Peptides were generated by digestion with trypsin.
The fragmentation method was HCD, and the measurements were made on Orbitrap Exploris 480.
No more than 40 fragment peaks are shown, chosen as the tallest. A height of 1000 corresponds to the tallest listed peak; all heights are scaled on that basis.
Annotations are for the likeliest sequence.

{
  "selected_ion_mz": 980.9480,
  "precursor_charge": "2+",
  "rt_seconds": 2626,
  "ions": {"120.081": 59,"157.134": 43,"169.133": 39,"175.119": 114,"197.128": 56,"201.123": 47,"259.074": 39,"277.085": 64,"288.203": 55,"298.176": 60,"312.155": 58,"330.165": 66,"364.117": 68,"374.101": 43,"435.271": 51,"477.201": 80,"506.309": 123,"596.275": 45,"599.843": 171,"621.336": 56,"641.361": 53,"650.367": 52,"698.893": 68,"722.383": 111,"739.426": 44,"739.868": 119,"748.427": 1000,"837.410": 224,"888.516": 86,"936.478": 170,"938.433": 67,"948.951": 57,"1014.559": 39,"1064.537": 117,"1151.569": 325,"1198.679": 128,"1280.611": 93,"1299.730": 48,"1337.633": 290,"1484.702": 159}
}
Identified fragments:
y1 +R 175.119
y2 +L 288.203
y3 +F 435.271
y4 +A 506.309
y5 +D 621.336
y6 +T 722.383
y7 +D 837.410
y8 +V 936.478
y9 +Q 1064.537
y10 +S 1151.569
y11 +E 1280.611
y12 +G 1337.633
y13 +F 1484.702
b2 +LS 201.123
b3 +E 330.165
b4 +M(+15.99) 477.201
b3-H2O 312.155
p-CH4SO²⁺ 948.951
internal-EM(+15.99)-H2O 259.074
internal-EM(+15.99) 277.085
internal-SEM(+15.99) 364.117
F immonium 120.081
Proposed peptide: LSEM(+15.99)FGESQVDTDAFLR, high
Modified residues: oxidation on M4 | Elemental formula: C84H129N21O31S | Calculated mass: 1959.8884 Da | Mass error: -3.5 ppm | Matched intensity: 53% | Bond coverage: 15 of 16 | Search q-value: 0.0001